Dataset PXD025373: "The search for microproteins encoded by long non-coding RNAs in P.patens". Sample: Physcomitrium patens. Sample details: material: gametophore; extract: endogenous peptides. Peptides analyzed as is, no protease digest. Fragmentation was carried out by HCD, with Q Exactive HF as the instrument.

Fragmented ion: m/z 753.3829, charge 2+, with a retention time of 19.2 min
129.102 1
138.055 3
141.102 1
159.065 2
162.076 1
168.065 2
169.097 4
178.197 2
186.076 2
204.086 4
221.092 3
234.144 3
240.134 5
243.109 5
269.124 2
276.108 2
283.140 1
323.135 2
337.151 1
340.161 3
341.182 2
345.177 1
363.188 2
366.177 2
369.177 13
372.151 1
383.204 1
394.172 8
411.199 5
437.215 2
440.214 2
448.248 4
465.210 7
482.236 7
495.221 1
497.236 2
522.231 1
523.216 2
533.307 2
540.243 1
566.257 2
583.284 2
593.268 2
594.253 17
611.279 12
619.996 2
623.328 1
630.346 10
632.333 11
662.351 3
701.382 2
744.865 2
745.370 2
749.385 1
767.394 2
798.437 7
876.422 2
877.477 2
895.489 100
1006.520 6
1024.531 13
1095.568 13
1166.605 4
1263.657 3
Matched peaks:
- 129.102: y1-H2O+
- 141.102: int(PA-CO)
- 169.097: int(PA)
- 234.144: y2+
- 240.134: int(PAA)
- 243.109: b3+
- 269.124: int(GNP)
- 283.140: int(NPA)
- 323.135: b4-NH3+
- 340.161: b4+
- 345.177: y3-H2O+
- 363.188: y3+
- 369.177: int(PAAE)
- 383.204: a5+
- 394.172: b5-NH3+
- 411.199: b5+
- 448.248: y9++
- 465.210: b6-NH3+
- 482.236: b6+
- 533.307: int(PPAPAV)
- 583.284: a7+
- 593.268: b7-H2O+
- 594.253: b7-NH3+
- 611.279: b7+
- 623.328: y13-H2O++
- 630.346: y6+
- 632.333: y13++
- 701.382: y7+
- 744.865: parent-NH3++
- 745.370: parent-NH3++ isotope
- 798.437: y8+
- 876.422: b10+
- 877.477: y9-H2O+
- 895.489: y9+
- 1006.520: y10-H2O+
- 1024.531: y10+
- 1095.568: y11+
- 1166.605: y12+
- 1263.657: y13+
Rank 1: AGNPAAEPPAPAVESK, 0.99
Modifications: none
Formula: C65H104N18O23
Matched intensity: 86%
Cleavages seen: 10 of 15
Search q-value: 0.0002
Protein's organism: Physcomitrium patens
Residues whose order the peaks leave open: A1-N3, P11-V13, S15-K16